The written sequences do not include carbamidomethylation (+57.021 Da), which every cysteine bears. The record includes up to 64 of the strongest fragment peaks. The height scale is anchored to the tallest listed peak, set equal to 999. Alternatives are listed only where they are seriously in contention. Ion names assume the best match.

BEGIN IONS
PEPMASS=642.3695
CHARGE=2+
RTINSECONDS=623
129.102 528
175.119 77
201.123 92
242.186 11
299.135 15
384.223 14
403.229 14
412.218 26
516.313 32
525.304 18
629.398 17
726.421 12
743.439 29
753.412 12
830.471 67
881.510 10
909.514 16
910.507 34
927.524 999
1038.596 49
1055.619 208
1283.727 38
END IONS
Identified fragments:
* 175.119 = y1
* 201.123 = a2
* 242.186 = internal-IK
* 299.135 = internal-PSN
* 403.229 = y3
* 412.218 = internal-PSNI
* 516.313 = y4
* 525.304 = internal-PSNIL
* 629.398 = y5
* 743.439 = y6
* 830.471 = y7
* 881.510 = b8
* 909.514 = y8-18
* 927.524 = y8
* 1038.596 = y9-17
* 1055.619 = y9
* 1283.727 = precursor
Assignment: DIKPSNILLDR, probability 99%
Mods: none; Monoisotopic mass: 1282.7245 Da; Precursor mass error: -0.0 ppm; Matched intensity: 74%; Backbone bonds with an ion: 8 of 10; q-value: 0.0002; Measured neutral mass: 1282.724 Da

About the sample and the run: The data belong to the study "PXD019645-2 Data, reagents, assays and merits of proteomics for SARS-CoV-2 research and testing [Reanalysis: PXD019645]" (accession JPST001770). Protein digestion was performed with trypsin. The experiment used Orbitrap Fusion Lumos as its mass spectrometer.